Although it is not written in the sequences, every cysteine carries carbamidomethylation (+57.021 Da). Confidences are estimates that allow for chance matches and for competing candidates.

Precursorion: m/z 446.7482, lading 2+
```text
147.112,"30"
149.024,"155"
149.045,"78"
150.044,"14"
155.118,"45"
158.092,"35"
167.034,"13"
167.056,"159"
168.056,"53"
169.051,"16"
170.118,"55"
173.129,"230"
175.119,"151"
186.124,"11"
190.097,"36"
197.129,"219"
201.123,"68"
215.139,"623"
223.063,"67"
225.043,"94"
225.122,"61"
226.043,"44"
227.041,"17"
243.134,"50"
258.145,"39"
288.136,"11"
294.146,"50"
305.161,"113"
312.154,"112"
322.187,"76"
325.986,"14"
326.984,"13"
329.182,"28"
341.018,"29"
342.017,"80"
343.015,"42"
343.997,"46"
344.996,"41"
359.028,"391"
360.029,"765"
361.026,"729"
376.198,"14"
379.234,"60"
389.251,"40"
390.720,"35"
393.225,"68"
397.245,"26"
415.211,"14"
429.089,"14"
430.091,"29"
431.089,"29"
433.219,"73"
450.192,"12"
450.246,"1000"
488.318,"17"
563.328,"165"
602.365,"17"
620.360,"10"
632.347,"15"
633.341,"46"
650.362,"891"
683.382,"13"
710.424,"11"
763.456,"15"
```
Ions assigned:
* 158.092 = y1-NH3
* 173.129 = internal IS-CO
* 175.119 = y1
* 201.123 = internal IS
* 215.139 = a2
* 225.122 = b2-H2O
* 243.134 = b2
* 258.145 = internal SIG
* 305.161 = y2-NH3
* 312.154 = b3-H2O
* 322.187 = y2
* 329.182 = internal SIGA
* 376.198 = y3-NH3
* 393.225 = y3
* 433.219 = y4-NH3
* 450.246 = y4
* 563.328 = y5
* 632.347 = y6-H2O
* 633.341 = y6-NH3
* 650.362 = y6
Possible identities:
1. EISIGAFR: 99%
Modifications: none; Chemical formula: C40H65N11O12; Calculated mass: 891.4814 Da; Explained intensity: 51%; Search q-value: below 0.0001; From protein: Uncharacterized protein (B9G79_08075, A0A1Z3N7Y7); Protein positions: 459-466; Measured neutral mass: 891.482 Da; Order taken from the database: E1-I2

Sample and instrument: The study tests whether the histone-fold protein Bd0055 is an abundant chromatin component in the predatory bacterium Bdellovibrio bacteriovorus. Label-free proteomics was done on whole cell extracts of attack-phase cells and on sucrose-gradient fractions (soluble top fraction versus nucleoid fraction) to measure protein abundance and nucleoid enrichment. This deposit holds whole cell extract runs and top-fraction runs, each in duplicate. Recorded for this sample: organism: Bdellovibrio bacteriovorus; material: cells; extract: whole cell extract; method: Q Exactive, HCD, 120 min gradient. The digestion used trypsin. Note that fragmentation was by HCD.